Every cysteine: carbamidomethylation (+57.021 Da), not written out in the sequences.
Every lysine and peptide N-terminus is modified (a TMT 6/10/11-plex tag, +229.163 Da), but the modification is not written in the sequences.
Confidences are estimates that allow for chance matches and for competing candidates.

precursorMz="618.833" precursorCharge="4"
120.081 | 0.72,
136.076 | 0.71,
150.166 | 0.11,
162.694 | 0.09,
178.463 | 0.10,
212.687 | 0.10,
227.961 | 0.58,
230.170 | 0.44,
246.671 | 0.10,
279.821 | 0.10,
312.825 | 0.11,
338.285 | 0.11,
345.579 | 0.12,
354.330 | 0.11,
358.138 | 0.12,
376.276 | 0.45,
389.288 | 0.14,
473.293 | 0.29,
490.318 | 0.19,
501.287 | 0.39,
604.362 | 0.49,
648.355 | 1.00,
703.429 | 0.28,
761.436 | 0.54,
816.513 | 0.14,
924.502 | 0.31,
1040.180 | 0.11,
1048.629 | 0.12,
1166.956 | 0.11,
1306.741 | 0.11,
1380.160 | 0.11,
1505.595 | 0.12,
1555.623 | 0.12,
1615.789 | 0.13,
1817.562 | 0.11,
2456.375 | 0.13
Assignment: DGVFIYFEDNAGVIVNNK - very strong, 99%
Formula: C108[13C]8H176N24[15N]2O33 | Matched intensity: 67% | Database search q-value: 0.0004 | Order taken from the database: D1-V3, F7-V13
Annotated peaks:
376.276	y1
490.318	y2
604.362	y3
703.429	y4
816.513	y5
501.287	b3
648.355	b4
761.436	b5
924.502	b6
473.293	a3
358.138	internal-DNAG
120.081	immonium F
136.076	immonium Y
230.170	cleaved tag

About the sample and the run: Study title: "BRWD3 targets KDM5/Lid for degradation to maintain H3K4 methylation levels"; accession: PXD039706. This sample is of Drosophila melanogaster origin. Protease used: trypsin. Instrument: Orbitrap Fusion; fragmentation: HCD.